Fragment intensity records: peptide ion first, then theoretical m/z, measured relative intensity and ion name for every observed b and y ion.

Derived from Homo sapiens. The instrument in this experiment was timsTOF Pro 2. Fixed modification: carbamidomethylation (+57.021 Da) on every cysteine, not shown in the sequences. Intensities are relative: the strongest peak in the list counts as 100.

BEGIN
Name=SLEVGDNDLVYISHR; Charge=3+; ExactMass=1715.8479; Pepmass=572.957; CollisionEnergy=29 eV
      Peak m/z    abundance %          label
      201.1234             34             b2
      338.1823             34           y5++
      399.2099             50             y3
      429.2344             23             b4
      512.2939             26             y4
      558.7935             33           y9++
      616.3069             39          y10++
      644.8177             27          y11++
      675.3573            100             y5
      694.3519             21          y12++
      715.3257             23             b7
      758.8732             32          y13++
      774.4257             57             y6
      830.3527              9             b8
      887.5098             23             y7
     1002.5367             13             y8
     1116.5796             12             y9
     1205.5685              4            b11
     1288.6281             39            y11
     1318.6525              4            b12
END

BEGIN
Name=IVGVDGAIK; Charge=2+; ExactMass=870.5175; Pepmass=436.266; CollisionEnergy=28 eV
      Peak m/z    abundance %          label
      260.1969             24             y2
      270.1812             55             b3
      602.3508             21             y6
      612.3351             30             b7
      659.3723            100             y7
      725.4192             25             b8
      758.4407             77             y8
END

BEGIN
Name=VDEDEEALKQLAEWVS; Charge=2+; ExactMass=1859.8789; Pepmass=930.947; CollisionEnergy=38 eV
      Peak m/z    abundance %          label
      391.1976             56             y3
      459.1722             34             b4
      520.2402             93             y4
      588.2148             28             b5
      591.2773             30             y5
      704.3614             31             y6
      717.2574             69             b6
      788.2945             42             b7
      832.4199             34             y7
      901.3785            100             b8
      960.5149             35             y8
     1029.4735             66             b9
     1073.5990             47             y9
     1144.6361             70            y10
     1157.5321             32            b10
     1270.6161             40            b11
     1273.6787             25            y11
     1341.6532             25            b12
     1470.6958             61            b13
END

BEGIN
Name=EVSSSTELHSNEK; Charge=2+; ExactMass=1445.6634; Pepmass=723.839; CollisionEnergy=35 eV
      Peak m/z    abundance %          label
      229.1183             79             b2
      276.1554             83             y2
      316.1503            100             b3
      403.1823             76             b4
      477.2303             41             y4
      614.2892             51             y5
      720.3046             25             b7
      727.3734             45             y6
      833.3887             49             b8
      856.4159             86             y7
      957.4636             59             y8
      970.4476             45             b9
     1044.4956             12             y9
     1131.5277             49            y10
     1218.5597             44            y11
END

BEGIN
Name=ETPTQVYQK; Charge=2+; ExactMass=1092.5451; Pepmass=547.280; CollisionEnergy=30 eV
      Peak m/z    abundance %          label
      231.0975             14             b2
      275.1714              7             y2
      328.1503              2             b3
      438.2347             10             y3
      537.3031             18             y4
      656.3250              5             b6
      665.3617             23             y5
      766.4094             42             y6
      819.3883              3             b7
      863.4622            100             y7
      947.4469              4             b8
      964.5098              2             y8
END

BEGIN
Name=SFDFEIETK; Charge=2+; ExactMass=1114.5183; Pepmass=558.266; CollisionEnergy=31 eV
      Peak m/z    abundance %          label
      235.1077              8             b2
      248.1605             10             y2
      350.1347             17             b3
      377.2031             21             y3
      490.2871             16             y4
      497.2031             14             b4
      619.3297             35             y5
      626.2457              2             b5
      739.3297              9             b6
      766.3981             66             y6
      881.4251            100             y7
     1028.4935              7             y8
END

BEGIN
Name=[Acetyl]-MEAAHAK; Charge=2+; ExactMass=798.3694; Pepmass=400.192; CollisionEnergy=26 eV
      Peak m/z    abundance %          label
      218.1499             29             y2
      303.1009             32             b2
      355.2088             21             y3
      374.1380             22             b3
      426.2459             19             y4
      497.2831             30             y5
      582.2341             19             b5
      626.3256            100             y6
      653.2712             21             b6
END

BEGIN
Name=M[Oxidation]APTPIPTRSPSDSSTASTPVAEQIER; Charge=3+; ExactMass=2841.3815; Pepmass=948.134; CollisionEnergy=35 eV
      Peak m/z    abundance %          label
      304.1616             21             y2
      316.1326             15             b3
      417.1802             13             b4
      417.2456              9             y3
      471.2562             27           y8++
      545.3042              8             y4
      627.3171             37             b6
      651.3384             21          y12++
      674.3468             27             y5
      745.3839             16             y6
      771.3669             38          b15++
      821.8907             22          b16++
      825.4175              4             b8
      844.4523              4             y7
      857.4092             18          b17++
      887.9263             18          y17++
      900.9253             33          b18++
      941.5051             50             y8
      951.4491            100          b19++
      999.9755             14          b20++
     1042.5527             28             y9
     1068.5507             24            b10
     1085.0282             20          b22++
     1108.5431             17          y21++
     1129.5848              8            y10
     1149.5496             10          b23++
     1200.6219              8            y11
     1213.6116             17          y23++
     1270.1208             22          b25++
     1301.6696              4            y12
     1312.6617             17          y25++
     1367.6624             21            b13
END

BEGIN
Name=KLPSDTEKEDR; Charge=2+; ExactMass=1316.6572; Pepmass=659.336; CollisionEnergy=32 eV
      Peak m/z    abundance %          label
      290.1459             52             y2
      419.1885             28             y3
      426.2711             33             b4
      541.2980             30             b5
      547.2834             28             y4
      676.3260             42             y5
      771.3883             44             b7
      777.3737             28             y6
      892.4007             40             y7
      979.4327             19             y8
     1028.5259             42             b9
     1076.4855            100             y9
     1143.5529             21            b10
     1189.5696             50            y10
END

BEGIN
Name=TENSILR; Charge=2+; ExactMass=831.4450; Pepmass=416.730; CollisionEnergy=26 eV
      Peak m/z    abundance %          label
      231.0975              4             b2
      288.2030              7             y2
      345.1405              5             b3
      401.2871              5             y3
      432.1725              5             b4
      488.3191              9             y4
      602.3621            100             y5
      658.3406              4             b6
      731.4046             15             y6
END

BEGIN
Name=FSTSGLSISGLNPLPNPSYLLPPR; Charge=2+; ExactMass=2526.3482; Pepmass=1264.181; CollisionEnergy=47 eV
      Peak m/z    abundance %          label
      369.2245            100             y3
      482.3085             55             y4
      595.3926             23             y5
      680.3250             31             b7
      758.4559             17             y6
      793.4091             19             b8
      880.4411             32             b9
      937.4625             56            b10
      942.5407             45             y8
     1050.5466             59            b11
     1056.5836             23             y9
     1153.6365             36            y10
     1164.5895             17            b12
     1266.7205             50            y11
     1363.7732             48            y12
     1374.7263             24            b14
     1471.7792             29            b15
     1477.8162             26            y13
     1585.8220             33            b16
     1590.9003             28            y14
     1647.9218              8            y15
END

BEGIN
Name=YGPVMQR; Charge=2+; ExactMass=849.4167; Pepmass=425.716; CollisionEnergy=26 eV
      Peak m/z    abundance %          label
      303.1775             10             y2
      318.1448              4             b3
      417.2133             13             b4
      434.2180             36             y3
      533.2864             62             y4
      548.2537              6             b5
      630.3392             68             y5
      687.3607            100             y6
END